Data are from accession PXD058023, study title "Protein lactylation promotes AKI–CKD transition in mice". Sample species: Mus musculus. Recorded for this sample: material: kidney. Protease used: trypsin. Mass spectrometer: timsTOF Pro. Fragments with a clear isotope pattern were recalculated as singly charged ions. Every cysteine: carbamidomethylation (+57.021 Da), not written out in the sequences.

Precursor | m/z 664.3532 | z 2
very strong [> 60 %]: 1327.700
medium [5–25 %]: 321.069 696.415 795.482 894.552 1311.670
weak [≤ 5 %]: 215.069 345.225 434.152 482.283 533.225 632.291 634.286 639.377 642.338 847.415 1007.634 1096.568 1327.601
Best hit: CCIVVK[hydroxyisobutyryl]HLGR
Posterior probability: 0.90
Modified residues: hydroxyisobutyrylation on K6
Elemental formula: C56H98N18O15S2
Monoisotopic mass: 1326.6900 Da
Precursor error: +1.4 ppm
Backbone bonds with an ion: 7 of 9
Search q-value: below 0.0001
Observed mass: 1326.692 Da
Matched peaks: 345.23: y3, 482.28: y4, 696.42: y5, 795.48: y6, 894.55: y7, 1007.63: y8, 321.07: b2, 434.15: b3, 533.23: b4, 632.29: b5, 1096.57: b8, 1327.70: parent